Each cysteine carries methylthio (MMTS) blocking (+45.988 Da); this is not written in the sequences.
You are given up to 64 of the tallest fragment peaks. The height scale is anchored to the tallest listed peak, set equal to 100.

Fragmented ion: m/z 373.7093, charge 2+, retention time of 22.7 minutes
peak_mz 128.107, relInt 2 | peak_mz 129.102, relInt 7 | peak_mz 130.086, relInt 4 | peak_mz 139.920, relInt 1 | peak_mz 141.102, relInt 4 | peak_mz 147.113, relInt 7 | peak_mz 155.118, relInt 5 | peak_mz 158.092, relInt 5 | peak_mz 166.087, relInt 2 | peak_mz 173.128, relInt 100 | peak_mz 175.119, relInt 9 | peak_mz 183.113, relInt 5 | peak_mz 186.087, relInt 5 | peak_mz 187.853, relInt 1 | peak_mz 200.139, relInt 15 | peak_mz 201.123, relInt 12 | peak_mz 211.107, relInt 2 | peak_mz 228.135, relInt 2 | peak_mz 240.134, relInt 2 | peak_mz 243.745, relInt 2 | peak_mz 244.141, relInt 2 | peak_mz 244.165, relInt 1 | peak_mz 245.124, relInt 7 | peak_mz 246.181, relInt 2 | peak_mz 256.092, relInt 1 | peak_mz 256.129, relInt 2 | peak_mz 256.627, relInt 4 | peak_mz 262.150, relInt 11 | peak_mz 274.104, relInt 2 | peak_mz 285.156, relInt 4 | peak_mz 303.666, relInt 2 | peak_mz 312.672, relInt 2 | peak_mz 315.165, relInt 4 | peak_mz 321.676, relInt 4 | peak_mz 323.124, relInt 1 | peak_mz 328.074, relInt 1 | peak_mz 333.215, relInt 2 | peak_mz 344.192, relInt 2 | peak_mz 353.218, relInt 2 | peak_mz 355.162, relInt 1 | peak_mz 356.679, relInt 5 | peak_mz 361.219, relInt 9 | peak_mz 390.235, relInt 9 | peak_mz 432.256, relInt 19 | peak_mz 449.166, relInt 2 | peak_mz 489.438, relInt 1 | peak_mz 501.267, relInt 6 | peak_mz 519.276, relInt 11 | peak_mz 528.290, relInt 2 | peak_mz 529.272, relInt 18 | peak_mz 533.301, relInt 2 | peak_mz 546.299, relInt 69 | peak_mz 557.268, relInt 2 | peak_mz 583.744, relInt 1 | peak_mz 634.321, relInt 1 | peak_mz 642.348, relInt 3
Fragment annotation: 158.09: y1-NH3, 173.13: a2, 175.12: y1, 183.11: b2-H2O, 186.09: int. NA, 200.14: int. LN-CO, 201.12: b2, 228.14: int. LN, 244.14: y2-H2O, 245.12: y2-NH3, 262.15: y2, 285.16: int. NAV, 315.17: b3, 344.19: y3-NH3, 361.22: y3, 432.26: y4, 528.29: y5-H2O, 529.27: y5-NH3, 546.30: y5
Candidate sequences:
#1 SLNAVSR - very strong
Elemental formula: C30H55N11O11
Monoisotopic mass: 745.4083 Da
Mass error: -5.6 ppm
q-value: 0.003
Source protein: DNA topoisomerase I (AXG93_1247s1150, A0A176WPS1)
Residues: 275-281
Organism: Marchantia polymorpha
Precursor neutral mass: 745.404 Da

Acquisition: Sample from Marchantia polymorpha. Digested with trypsin. Mass spectrometer Orbitrap Exploris 480, fragmentation HCD.